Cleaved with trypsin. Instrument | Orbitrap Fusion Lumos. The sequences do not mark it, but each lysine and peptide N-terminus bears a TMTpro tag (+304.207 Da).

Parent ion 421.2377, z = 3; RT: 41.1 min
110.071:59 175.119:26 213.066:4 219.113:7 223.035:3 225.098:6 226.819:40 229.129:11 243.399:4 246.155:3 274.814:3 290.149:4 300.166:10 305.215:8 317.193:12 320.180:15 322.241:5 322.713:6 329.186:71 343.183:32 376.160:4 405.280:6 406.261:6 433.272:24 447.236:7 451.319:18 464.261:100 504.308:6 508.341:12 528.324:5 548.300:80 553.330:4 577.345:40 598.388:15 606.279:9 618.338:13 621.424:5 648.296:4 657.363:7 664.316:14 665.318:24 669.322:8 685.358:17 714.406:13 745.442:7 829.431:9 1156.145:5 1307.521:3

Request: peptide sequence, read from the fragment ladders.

Taking the precursor at m/z 421.2377 with its charge of 3+, we get a neutral mass of 1260.691 Da.

Series: y; read from: C-terminus; start: water plus a proton (19.018):
y1 175.119: +156.101 = R
y2 246.155: +71.036 = A
y3 317.193: +71.038 = A
y4 464.261: +147.068 = F
y5 577.345: +113.084 = L/I
y6 714.406: +137.061 = H
y7 829.431: +115.025 = D
Between the last y ion and the whole peptide (MH+): 432.27 = Q with the terminal +304.21

For the b series, read from the N-terminus and start from a proton (1.007):
b1 433.272: +432.265 = Q with the terminal +304.21
b2 548.300: +115.028 = D
b3 685.358: +137.058 = H

The peptide that matches is QDHIFAAR, with a calculated mass of 1260.690 Da. The ladders do not distinguish L from I.

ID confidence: 0.99
Annotated peaks:
  464.26 y4
  548.30 b2
  110.07 immonium H
  577.35 y5
  343.18 b3(2+)
  175.12 y1
  433.27 b1
  685.36 b3
  714.41 y6
  317.19 y3
  229.13 y2-NH3
  300.17 y3-NH3
  829.43 y7
  305.22 intact tag
  219.11 int FA
  447.24 y4-NH3
  657.36 a3
  405.28 a1
  290.15 int FAA
  246.16 y2